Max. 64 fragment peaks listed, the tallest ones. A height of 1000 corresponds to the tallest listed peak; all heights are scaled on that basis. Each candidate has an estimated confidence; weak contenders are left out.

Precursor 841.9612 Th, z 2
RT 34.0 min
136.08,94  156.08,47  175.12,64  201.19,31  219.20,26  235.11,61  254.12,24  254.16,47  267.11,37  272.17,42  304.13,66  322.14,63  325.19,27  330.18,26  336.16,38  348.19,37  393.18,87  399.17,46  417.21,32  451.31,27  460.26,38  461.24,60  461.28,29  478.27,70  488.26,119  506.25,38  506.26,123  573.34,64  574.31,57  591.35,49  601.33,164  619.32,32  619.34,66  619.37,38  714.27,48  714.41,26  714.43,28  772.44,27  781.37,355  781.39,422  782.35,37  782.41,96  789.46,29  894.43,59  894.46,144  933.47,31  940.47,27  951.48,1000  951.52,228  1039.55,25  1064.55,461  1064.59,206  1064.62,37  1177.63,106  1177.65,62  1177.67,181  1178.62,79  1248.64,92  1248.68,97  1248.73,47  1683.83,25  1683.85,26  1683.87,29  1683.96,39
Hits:
#1 LGTYALIGLPSSYATR	0.90
Elemental formula: C77H123N19O23 | Explained intensity: 47% | Cleavages seen: 6 of 15 | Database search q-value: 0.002 | Observed mass: 1681.908 Da | Order not shown by the fragments: L1-Y4, P10-R16
Fragment assignments: 330.18 y3-NH3, 348.19 int(YAL), 393.18 int(GTYA), 417.21 b4-H2O, 478.27 a5, 488.26 b5-H2O, 506.26 b5, 591.35 a6, 601.33 b6-H2O, 619.34 b6, 714.41 b7-H2O, 781.39 y7, 789.46 b8, 894.46 y8, 933.47 y9-H2O, 951.48 y9, 1064.59 y10, 1177.65 y11, 1248.68 y12

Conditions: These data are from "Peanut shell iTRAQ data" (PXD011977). The specimen is from Arachis hypogaea. Sample conditions: run type: fraction series; material: shell; extract: high-pH reversed-phase peptide fraction; itraq channels: mixed treatment conditions. Proteolytic enzyme: trypsin. Instrument = TripleTOF 5600.